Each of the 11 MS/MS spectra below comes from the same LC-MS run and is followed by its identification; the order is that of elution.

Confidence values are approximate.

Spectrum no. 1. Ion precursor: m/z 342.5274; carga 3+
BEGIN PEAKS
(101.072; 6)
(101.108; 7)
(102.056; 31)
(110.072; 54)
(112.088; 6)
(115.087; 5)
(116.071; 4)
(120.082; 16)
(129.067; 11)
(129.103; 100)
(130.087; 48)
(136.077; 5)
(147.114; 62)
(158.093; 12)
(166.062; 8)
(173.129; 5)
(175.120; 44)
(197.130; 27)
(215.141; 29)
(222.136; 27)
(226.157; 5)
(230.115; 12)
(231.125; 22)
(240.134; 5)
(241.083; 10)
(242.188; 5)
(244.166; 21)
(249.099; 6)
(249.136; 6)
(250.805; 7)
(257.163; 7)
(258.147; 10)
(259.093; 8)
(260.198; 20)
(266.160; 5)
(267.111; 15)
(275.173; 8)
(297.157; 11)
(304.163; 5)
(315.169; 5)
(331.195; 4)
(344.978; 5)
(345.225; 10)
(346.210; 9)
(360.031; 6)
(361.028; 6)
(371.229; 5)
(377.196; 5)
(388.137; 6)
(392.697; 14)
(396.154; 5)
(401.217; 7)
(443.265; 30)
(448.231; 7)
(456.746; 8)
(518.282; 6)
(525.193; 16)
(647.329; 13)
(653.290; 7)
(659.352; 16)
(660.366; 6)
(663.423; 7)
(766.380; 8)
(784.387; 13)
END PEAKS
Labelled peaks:
  147.114 y1 +K
  260.198 y2 +L
  518.282 y4 +EE
  647.329 y5 +E
  784.387 y6 +H
  392.697 y6(2+)
  456.746 y7(2+) +K
  242.188 b2 +LK
  766.380 b6
  129.103 y1-18
  130.087 y1-17
  371.229 y3-18
  448.231 y7-17(2+)
  388.137 internal EEE
  396.154 internal HEE
  101.108 Imm-K
  102.056 Imm-E
  110.072 Imm-H
Hits:
* LKHEEELK (prob. 99%)

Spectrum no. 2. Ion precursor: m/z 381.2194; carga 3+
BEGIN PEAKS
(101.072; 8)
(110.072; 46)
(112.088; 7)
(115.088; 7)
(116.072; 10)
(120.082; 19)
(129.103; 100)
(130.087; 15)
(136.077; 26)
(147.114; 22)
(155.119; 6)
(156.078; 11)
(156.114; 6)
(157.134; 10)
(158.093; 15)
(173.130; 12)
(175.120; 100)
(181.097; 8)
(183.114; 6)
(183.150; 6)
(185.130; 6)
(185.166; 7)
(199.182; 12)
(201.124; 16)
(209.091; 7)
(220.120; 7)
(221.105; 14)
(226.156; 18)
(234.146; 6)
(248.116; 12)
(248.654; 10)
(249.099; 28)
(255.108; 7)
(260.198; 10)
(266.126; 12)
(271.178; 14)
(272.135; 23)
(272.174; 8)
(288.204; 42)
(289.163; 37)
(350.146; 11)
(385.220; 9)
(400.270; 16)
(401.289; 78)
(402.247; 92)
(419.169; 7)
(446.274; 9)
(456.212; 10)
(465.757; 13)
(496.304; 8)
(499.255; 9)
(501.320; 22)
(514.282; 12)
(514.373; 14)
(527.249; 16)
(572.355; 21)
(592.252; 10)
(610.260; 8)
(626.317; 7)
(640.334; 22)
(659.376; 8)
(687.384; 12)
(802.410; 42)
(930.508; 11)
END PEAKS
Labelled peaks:
  175.120 y1 +R
  288.204 y2 +L
  401.289 y3 +I
  514.373 y4 +I
  266.126 b2 +QH
  158.093 y1-17
  271.178 y2-17
  248.116 b2-18
  249.099 b2-17
  350.146 b3-17
  610.260 b6-18
  101.072 a1
  110.072 Imm-H
  112.088 Imm-R-17
Hits:
* QHTSSSIILR (prob. 95%)
Further peaks fit a co-eluting peptide: LPKDDAVINR/3 at m/z 380.88, with y2 289.163, y3 402.247, y4 501.320, y5 572.355, b6 640.334, y6 687.384, y7 802.410, y8 930.508

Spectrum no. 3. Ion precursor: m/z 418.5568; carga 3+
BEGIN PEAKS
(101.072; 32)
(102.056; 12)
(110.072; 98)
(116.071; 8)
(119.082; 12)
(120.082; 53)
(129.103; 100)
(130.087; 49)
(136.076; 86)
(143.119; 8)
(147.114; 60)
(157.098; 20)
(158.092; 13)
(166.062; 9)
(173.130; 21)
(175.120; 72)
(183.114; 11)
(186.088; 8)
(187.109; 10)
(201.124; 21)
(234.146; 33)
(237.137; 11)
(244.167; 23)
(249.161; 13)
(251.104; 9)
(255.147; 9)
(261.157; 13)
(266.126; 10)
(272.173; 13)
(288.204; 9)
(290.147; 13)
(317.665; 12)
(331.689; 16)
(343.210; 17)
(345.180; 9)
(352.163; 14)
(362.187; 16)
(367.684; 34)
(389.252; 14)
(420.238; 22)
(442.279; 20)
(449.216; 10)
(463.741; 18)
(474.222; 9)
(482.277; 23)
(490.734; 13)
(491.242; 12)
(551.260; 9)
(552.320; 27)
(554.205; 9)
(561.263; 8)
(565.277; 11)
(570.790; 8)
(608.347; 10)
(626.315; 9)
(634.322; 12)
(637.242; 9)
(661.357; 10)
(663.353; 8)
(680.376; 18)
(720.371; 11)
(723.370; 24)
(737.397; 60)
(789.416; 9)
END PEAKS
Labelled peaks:
  147.114 y1 +K
  234.146 y2 +S
  661.357 y6
  789.416 y7 +Q
  463.741 y8(2+) +H
  570.790 y10(2+) +DV
  129.103 y1-18
  130.087 y1-17
  345.180 y3-18
  474.222 y4-17
  201.124 a2
  352.163 internal DVH
  101.072 Imm-Q
  102.056 Imm-E
  110.072 Imm-H
Hits:
* LDVHQAVQESK (prob. 99%)

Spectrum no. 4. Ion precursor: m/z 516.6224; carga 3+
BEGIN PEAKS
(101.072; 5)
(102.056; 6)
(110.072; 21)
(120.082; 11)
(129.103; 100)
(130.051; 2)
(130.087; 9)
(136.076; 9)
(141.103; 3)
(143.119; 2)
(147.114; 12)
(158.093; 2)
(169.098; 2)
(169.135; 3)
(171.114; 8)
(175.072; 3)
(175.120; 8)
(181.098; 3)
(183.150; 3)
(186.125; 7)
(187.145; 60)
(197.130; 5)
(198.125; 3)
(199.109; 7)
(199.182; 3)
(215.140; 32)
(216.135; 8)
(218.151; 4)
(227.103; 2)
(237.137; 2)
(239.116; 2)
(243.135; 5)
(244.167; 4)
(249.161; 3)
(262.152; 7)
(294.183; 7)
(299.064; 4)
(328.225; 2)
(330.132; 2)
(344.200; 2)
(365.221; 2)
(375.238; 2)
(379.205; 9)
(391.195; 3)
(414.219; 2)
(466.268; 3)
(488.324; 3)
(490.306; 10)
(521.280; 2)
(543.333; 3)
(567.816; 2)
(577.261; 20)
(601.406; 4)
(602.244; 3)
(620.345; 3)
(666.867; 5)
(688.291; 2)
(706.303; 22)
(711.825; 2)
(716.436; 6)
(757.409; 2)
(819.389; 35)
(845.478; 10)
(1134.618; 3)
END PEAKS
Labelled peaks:
  147.114 y1 +K
  294.183 y2 +F
  197.130 y3(2+) +V
  490.306 y4 +P
  1134.618 y10
  567.816 y10(2+)
  666.867 y12(2+) +PT
  216.135 b2 +SK
  129.103 y1-18
  130.087 y1-17
  198.125 b2-18
  199.109 b2-17
  120.082 Imm-F
Hits:
* SKPTSSNDLKPVFK (prob. 90%)
Further peaks fit a co-eluting peptide: TLLEGEESR/2 at m/z 517.26, with y1 175.120, b2 215.140, y2 262.152, b3 328.225, y3 391.195, y5 577.261, y6 706.303, y7 819.389

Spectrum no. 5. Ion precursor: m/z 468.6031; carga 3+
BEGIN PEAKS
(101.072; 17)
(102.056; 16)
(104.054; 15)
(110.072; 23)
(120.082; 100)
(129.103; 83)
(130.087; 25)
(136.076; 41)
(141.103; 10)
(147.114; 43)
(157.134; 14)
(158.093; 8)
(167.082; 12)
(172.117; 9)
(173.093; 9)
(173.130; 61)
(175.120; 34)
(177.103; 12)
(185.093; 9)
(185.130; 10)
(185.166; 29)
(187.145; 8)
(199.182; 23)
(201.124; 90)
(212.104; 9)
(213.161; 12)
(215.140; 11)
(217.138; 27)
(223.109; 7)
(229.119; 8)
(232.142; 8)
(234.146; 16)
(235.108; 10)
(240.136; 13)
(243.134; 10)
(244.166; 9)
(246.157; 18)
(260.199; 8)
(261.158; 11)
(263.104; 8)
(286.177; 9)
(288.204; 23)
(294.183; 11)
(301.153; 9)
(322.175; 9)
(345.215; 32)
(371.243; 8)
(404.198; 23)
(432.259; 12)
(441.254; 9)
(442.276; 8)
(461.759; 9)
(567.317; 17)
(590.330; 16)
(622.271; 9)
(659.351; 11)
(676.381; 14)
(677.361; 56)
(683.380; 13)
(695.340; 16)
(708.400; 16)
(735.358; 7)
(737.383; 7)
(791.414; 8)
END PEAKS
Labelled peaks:
  175.120 y1 +R
  288.204 y2 +L
  432.259 y4 +GS
  590.330 y6 +GT
  677.361 y7 +S
  213.161 b2 +IV
  158.093 y1-17
  659.351 y7-18
  185.166 a2
  101.072 Imm-Q
Hits:
* IVTAQTISGTGSLR (prob. 90%)

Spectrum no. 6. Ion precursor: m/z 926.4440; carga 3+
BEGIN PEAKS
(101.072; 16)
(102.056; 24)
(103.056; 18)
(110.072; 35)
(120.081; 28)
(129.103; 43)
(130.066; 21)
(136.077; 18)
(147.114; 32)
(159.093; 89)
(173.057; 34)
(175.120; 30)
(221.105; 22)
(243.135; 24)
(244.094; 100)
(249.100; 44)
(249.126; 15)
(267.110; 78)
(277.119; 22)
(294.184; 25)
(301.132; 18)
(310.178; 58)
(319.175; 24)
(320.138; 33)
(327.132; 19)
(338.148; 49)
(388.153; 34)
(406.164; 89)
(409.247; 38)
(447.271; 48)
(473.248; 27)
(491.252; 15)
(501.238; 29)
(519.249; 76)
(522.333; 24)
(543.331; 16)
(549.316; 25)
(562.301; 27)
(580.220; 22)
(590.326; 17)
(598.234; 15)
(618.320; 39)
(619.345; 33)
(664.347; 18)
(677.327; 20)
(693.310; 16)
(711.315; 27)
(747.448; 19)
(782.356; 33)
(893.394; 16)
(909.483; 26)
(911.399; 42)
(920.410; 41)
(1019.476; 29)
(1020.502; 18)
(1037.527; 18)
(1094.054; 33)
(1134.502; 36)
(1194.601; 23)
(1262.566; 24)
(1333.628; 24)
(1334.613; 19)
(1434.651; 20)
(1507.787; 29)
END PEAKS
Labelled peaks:
  147.114 y1 +K
  294.184 y2 +F
  619.345 y5 +PVE
  310.178 y5(2+)
  747.448 y6 +K
  1507.787 y13
  1094.054 y20(2+)
  173.057 b2 +DG
  244.094 b3 +A
  129.103 y1-18
  327.132 b4-64
  102.056 Imm-E
  110.072 Imm-H
  120.081 Imm-F
  136.077 Imm-Y
Hits:
* DGAM[Oxidation]TVNGNLGSHPNYLASDKPVEFK (prob. 90%)

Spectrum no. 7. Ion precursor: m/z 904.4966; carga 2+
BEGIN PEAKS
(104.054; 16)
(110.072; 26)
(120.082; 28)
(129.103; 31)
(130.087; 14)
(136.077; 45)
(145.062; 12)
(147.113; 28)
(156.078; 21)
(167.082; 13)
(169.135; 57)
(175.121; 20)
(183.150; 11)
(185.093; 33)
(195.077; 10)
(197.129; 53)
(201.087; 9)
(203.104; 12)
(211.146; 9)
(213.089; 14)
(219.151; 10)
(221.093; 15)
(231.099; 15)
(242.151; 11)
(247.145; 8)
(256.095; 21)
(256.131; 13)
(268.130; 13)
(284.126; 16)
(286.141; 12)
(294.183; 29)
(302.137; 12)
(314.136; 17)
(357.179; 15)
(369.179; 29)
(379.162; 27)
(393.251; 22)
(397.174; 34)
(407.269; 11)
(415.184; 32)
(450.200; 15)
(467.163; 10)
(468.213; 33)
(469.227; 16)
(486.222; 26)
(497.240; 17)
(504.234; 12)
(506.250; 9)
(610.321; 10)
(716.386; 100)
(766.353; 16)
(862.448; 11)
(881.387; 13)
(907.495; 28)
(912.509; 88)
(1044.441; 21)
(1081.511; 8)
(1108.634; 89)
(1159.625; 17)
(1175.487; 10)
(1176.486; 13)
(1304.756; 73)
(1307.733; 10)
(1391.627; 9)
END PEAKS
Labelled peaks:
  147.113 y1 +K
  506.250 y4 +EET
  716.386 y6 +PI
  912.509 y8 +PV
  1108.634 y10 +PV
  1304.756 y12 +PV
  231.099 b2 +ET
  504.234 b5 +TTA
  129.103 y1-18
  130.087 y1-17
  213.089 b2-18
  314.136 b3-18
  415.184 b4-18
  486.222 b5-18
  203.104 a2
  294.183 internal PVP
  393.251 internal PVPV
  407.269 internal PVPI
Hits:
* ETTTAPVPVPVPIEETK (prob. 90%)

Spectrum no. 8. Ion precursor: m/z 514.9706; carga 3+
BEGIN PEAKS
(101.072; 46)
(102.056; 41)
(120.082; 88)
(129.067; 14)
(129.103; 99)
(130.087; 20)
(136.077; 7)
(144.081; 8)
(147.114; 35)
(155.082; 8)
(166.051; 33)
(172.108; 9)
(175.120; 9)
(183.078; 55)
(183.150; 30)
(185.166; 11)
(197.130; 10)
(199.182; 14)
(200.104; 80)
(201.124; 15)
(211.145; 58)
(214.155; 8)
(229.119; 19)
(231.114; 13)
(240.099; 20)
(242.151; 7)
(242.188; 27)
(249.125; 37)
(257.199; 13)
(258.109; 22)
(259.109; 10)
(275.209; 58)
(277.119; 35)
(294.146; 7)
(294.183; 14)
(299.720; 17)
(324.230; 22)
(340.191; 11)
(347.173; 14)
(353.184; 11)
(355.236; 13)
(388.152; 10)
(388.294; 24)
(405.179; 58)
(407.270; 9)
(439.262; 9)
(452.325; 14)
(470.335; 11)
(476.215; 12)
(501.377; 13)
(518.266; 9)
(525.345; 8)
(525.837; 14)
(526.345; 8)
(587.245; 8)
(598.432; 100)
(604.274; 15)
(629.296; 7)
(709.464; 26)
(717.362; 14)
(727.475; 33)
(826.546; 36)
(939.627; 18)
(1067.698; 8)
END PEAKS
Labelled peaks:
  147.114 y1 +K
  275.209 y2 +K
  388.294 y3 +I
  501.377 y4 +L
  598.432 y5 +P
  299.720 y5(2+)
  727.475 y6 +E
  826.546 y7 +V
  939.627 y8 +L
  1067.698 y9 +Q
  200.104 b2 +AQ
  347.173 b3 +F
  476.215 b4 +E
  604.274 b5 +Q
  717.362 b6 +L
  129.103 y1-18
  130.087 y1-17
  257.199 y2-18
  709.464 y6-18
  355.236 y6-18(2+)
  525.345 y9-18(2+)
  525.837 y9-17(2+)
  183.078 b2-17
  587.245 b5-17
  172.108 a2
  183.150 internal PL-28
  201.124 internal VE-28
  211.145 internal PL
  214.155 internal QL-28
  229.119 internal VE
  240.099 internal EQ-18
  242.151 internal QL
  242.188 internal IK
  249.125 internal FE-28
  258.109 internal EQ
  259.109 internal FE-18
  277.119 internal FE
  324.230 internal PLI
  340.191 internal EPL
  405.179 internal QFE
  452.325 internal PLIK
  518.266 internal FEQL
  101.072 Imm-Q
  102.056 Imm-E
  120.082 Imm-F
Hits:
* AQFEQLVEPLIKK (prob. 99%)

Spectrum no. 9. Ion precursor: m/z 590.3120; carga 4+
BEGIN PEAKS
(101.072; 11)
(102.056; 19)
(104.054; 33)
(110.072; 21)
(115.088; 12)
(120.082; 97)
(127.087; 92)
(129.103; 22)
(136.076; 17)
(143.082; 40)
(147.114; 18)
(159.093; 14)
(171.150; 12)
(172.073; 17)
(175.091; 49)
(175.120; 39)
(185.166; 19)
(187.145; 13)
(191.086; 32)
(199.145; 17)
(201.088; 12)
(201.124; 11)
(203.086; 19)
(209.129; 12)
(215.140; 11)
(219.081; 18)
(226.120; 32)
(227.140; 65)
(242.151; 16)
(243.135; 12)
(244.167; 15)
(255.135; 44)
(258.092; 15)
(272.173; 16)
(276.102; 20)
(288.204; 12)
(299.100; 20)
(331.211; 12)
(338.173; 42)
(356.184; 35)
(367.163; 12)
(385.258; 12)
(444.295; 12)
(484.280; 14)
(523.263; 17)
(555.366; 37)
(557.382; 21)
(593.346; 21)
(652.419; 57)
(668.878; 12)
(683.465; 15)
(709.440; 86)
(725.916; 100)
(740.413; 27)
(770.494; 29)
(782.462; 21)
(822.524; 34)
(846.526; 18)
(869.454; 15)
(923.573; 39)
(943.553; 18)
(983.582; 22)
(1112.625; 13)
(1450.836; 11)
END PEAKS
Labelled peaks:
  175.120 y1 +R
  555.366 y5
  683.465 y6 +K
  846.526 y7 +Y
  983.582 y8 +H
  1112.625 y9 +E
  1450.836 y12 +PQL
  725.916 y12(2+)
  484.280 y12(3+)
  782.462 y13(2+) +L
  203.086 b2 +AM
  668.878 y11-17(2+)
  175.091 a2
  258.092 internal SMG-18
  276.102 internal SMG
  101.072 Imm-Q
  102.056 Imm-E
  104.054 Imm-M
  110.072 Imm-H
  136.076 Imm-Y
Hits:
* AMSMGSMVLPQLEHYKPLVAR (prob. 90%)

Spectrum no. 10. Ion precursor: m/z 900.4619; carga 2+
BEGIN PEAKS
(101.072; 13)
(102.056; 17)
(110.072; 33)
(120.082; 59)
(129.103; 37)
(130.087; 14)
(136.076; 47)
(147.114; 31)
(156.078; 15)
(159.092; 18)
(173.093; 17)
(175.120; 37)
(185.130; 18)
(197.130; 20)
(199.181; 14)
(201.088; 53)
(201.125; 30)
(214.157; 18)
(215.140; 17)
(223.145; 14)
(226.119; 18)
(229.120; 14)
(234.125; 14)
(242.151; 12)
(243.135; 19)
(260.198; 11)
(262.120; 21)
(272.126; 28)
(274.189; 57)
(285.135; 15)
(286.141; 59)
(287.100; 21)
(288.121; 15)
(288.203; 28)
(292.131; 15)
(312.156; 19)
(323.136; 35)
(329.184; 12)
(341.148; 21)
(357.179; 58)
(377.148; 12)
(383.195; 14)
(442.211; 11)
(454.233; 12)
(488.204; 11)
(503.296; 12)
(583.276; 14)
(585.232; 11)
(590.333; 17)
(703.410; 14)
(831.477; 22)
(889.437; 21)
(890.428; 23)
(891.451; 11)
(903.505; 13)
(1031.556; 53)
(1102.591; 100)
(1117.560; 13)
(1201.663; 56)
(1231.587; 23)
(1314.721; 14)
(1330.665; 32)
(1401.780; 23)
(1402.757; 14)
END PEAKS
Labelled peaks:
  175.120 y1 +R
  274.189 y2 +V
  889.437 y8
  1231.587 y11 +DNL
  1330.665 y12 +V
  286.141 b3 +GDL
  357.179 b4 +A
  329.184 a4
  102.056 Imm-E
Hits:
* GDLAIVDNLSENGLDVR (prob. 90%)

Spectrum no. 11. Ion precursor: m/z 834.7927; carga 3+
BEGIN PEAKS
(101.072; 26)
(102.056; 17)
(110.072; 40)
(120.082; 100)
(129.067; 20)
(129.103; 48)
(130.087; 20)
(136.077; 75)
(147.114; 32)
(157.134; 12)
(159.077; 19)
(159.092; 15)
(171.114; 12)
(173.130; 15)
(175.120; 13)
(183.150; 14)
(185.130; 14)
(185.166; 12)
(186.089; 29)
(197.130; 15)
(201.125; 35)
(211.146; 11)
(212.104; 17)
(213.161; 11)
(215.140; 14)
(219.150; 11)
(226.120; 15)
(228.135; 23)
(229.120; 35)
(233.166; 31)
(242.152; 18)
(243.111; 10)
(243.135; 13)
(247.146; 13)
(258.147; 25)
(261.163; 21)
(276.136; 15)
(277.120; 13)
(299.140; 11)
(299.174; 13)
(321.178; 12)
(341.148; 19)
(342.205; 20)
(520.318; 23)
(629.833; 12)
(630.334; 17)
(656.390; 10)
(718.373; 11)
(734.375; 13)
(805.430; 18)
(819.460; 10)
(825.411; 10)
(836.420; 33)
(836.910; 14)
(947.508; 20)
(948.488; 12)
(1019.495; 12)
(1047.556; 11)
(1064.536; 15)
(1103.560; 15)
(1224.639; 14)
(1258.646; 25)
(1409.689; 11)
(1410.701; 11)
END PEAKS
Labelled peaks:
  147.114 y1 +K
  321.178 y3 +SS
  805.430 y7
  1047.556 y9 +EL
  1258.646 y11 +PN
  629.833 y11(2+)
  171.114 b2 +LG
  718.373 b7
  129.103 y1-18
  130.087 y1-17
  101.072 Imm-Q
  102.056 Imm-E
  136.077 Imm-Y
  630.334 y11(2+) isotope
Hits:
* LGVAYVDLQLTAPNELIEEISSK (prob. 90%)

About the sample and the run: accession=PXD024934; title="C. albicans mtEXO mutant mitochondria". Material from Candida albicans was analysed. Recorded for this sample: material: isolated mitochondria; extract: FASP trypsin digest. Enzyme: trypsin. Spectra were acquired by HCD fragmentation; the instrument was LTQ Orbitrap Elite.